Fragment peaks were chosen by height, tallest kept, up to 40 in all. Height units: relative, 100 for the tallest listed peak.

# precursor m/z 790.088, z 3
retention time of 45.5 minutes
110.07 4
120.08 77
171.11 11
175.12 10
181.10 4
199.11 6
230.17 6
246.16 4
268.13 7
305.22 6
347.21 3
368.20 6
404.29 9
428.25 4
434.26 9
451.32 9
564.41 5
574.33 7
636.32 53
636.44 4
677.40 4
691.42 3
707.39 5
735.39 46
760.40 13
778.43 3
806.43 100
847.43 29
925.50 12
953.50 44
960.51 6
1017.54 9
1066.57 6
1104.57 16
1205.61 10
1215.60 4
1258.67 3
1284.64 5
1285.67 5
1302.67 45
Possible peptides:
  [TMTpro]-ESDVAFIPTSGLSGENLTAR (99%)
Modified residues: a TMTpro tag on the N-terminus | Formula: C96[13C]7H167N25[15N]2O36 | Calculated monoisotopic mass: 2367.2243 Da | Share of listed intensity explained: 88% | Backbone bonds with an ion: 16 of 19 | Residues the ladder does not order: S2-D3, G14-E15, N16-L17
Peak assignments: b5 806.43 | immonium F 120.08 | b3 636.32 | b4 735.39 | y13 1302.67 | b6 953.50 | y8 847.43 | y11 1104.57 | y7 760.40 | a6 925.50 | int VA 171.11 | y12 1205.61 | y1 175.12 | y10 1017.54 | b1 434.26 | y5 574.33 | y9 960.51 | cleaved tag 305.22 | int PT 199.11 | b7 1066.57 | a4 707.39 | y13-H2O 1284.64 | int PT-H2O 181.10 | y2 246.16 | y3 347.21 | a5 778.43

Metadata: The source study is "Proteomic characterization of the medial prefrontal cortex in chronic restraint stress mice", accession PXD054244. The sample material stems from Mus musculus. Experimental condition: material: medial prefrontal cortex. Cleavage enzyme: trypsin. Instrument for these spectra: Orbitrap Fusion Lumos.